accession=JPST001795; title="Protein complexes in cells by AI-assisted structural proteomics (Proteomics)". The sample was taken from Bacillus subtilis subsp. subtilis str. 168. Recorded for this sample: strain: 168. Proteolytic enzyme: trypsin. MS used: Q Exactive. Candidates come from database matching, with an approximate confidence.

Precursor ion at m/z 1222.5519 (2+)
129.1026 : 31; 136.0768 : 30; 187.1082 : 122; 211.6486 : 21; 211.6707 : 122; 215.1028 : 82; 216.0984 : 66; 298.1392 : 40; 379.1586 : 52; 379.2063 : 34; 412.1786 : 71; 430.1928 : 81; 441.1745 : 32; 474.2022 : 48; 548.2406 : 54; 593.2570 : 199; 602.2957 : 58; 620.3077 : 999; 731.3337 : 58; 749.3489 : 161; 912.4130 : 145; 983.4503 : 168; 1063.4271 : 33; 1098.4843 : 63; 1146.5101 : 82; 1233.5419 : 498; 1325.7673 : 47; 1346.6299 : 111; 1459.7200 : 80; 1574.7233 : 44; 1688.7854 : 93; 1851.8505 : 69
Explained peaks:
620.3077 y_6
749.3489 y_7
912.4130 y_8
983.4503 y_9
1146.5101 y_10
1233.5419 y_11
1346.6299 y_12
1459.7200 y_13
1688.7854 y_15
1851.8505 y_16
215.1028 b_2
430.1928 b_4
593.2570 b_5
1098.4843 b_9
129.1026 y_1-H2O
602.2957 y_6-H2O
731.3337 y_7-H2O
298.1392 b_3-H2O
412.1786 b_4-H2O
187.1082 a_2
216.0984 internal TN
379.1586 internal TNY
441.1745 internal NYY
474.2022 internal PGSTM
136.0768 immonium Y
Top hit: DVTNYYNDLISYAYEPGSTMK, almost certain
Modifications: none; Elemental formula: C109H158N24O38S; Calculated monoisotopic mass: 2443.0890 Da; Error: +0.1 ppm; Explained intensity: 91%; Cleavages seen: 12 of 20; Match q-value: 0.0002; Precursor neutral mass: 2443.089 Da; Order not shown by the fragments: D1-V2, T3-N4, N7-D8, P16-K21